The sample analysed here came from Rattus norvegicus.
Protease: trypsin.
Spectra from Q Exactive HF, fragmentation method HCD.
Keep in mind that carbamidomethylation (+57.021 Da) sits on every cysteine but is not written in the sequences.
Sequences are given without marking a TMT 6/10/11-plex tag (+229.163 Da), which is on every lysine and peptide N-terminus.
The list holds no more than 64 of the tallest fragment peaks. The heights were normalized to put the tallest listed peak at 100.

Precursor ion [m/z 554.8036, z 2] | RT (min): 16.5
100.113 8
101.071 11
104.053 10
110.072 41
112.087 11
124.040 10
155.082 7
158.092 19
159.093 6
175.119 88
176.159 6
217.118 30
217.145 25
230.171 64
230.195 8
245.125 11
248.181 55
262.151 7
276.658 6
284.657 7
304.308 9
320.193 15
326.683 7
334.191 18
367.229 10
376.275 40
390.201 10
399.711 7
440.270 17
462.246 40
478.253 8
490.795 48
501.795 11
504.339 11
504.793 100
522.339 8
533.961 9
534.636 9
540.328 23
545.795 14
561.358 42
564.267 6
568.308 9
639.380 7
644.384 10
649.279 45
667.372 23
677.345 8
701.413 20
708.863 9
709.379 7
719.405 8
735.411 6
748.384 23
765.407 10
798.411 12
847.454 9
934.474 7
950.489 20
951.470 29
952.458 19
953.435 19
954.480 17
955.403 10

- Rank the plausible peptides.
  CSSIAVSR [99%]

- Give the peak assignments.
  imm(R-NH3) = 112.087; y1-NH3 = 158.092; y1 = 175.119; cleaved tag = 230.171; y2-NH3 = 245.125; y2 = 262.151; b1 = 390.201; precursor-H2O^2+ = 545.795; b3 = 564.267; b4 = 677.345; y7 = 719.405; b5 = 748.384; b6 = 847.454; b7 = 934.474